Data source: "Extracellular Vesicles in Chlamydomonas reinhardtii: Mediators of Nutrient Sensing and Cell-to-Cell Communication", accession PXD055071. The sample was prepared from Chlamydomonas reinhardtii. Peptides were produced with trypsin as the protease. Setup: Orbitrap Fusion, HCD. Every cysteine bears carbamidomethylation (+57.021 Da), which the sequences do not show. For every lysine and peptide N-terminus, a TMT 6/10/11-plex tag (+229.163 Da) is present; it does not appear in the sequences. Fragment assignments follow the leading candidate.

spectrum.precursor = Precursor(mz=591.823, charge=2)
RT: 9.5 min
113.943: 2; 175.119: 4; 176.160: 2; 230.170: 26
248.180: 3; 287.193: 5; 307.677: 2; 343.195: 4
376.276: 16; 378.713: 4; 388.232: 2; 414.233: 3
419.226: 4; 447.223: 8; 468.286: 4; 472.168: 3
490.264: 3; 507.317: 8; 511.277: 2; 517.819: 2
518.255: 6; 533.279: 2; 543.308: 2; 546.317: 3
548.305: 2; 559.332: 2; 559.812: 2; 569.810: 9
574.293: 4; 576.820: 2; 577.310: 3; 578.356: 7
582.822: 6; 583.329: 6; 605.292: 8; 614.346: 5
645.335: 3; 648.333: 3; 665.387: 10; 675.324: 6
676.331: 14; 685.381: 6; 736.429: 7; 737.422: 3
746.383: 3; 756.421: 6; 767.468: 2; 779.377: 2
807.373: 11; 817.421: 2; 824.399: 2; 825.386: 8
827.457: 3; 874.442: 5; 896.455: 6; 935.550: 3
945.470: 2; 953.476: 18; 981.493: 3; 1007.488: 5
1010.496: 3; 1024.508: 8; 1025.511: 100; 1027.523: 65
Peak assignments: 230.17: tag ion, 287.19: b1, 376.28: y1, 419.23: a2, 447.22: b2, 490.26: a3, 507.32: y2, 518.26: b3, 578.36: y3, 582.82: prec-H2O²⁺, 583.33: prec-H2O²⁺ 13C, 605.29: b4, 648.33: a5, 665.39: y4, 676.33: b5, 736.43: y5, 779.38: a6, 807.37: b6, 896.46: y6
First choice: GCASAMK
Chance of being right: 99%
Alternative assignments: nothing close
Modifications: only the fixed ones
Elemental formula: C43[13C]8H89N11[15N]2O14S2
Monoisotopic mass: 1181.6302 Da
Cleavages seen: 6 of 6
Protein: Adenosylhomocysteinase (CHLRE_03g204250v5, A8IXE0)
Residues: 275-281
Organism: Chlamydomonas reinhardtii